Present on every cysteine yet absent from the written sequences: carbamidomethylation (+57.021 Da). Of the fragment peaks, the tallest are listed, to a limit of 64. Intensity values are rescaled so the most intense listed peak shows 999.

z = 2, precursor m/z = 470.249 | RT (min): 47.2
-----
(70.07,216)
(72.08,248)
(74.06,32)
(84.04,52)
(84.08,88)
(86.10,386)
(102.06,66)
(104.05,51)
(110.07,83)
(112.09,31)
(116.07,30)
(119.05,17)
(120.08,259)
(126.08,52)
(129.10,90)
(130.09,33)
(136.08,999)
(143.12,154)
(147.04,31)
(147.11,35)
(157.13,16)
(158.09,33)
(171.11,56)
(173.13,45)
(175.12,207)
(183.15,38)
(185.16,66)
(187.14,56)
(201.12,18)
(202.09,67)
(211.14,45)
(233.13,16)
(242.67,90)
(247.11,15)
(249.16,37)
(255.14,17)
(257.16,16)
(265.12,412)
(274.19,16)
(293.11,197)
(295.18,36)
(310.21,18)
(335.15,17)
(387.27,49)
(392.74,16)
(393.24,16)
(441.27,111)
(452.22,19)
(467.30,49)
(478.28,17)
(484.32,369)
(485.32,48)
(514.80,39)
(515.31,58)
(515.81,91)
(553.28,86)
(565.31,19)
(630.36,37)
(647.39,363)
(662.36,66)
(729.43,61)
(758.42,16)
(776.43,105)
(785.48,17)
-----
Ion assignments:
- 175.12: y1 +R
- 274.19: y2 +V
- 387.27: y3 +L
- 484.32: y4 +P
- 242.67: y4++
- 647.39: y5 +Y
- 776.43: y6 +E
- 293.11: b2 +YE
- 158.09: y1-NH3
- 467.30: y4-NH3
- 630.36: y5-NH3
- 758.42: y6-H2O
- 265.12: a2
- 183.15: internal-PL-CO
- 211.14: internal-PL
- 310.21: internal-PLV
- 70.07: immonium P
- 72.08: immonium V
- 84.04: immonium E-H2O
- 86.10: immonium L/I
- 102.06: immonium E
- 112.09: immonium R-NH3
- 136.08: immonium Y
Candidate peptides: {"YEYPLVR": "99%"}
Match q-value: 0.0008
Protein match: Scavenger receptor class B member 1 (DPMN_097738, A0A9D4LDU4)
Species: Dreissena polymorpha
Precursor neutral mass: 938.483 Da
Residues the ladder does not order: none

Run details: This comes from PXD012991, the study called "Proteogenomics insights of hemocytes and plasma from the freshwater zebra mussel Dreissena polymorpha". Organism: Dreissena polymorpha. Digest: trypsin. Which instrument? Q Exactive.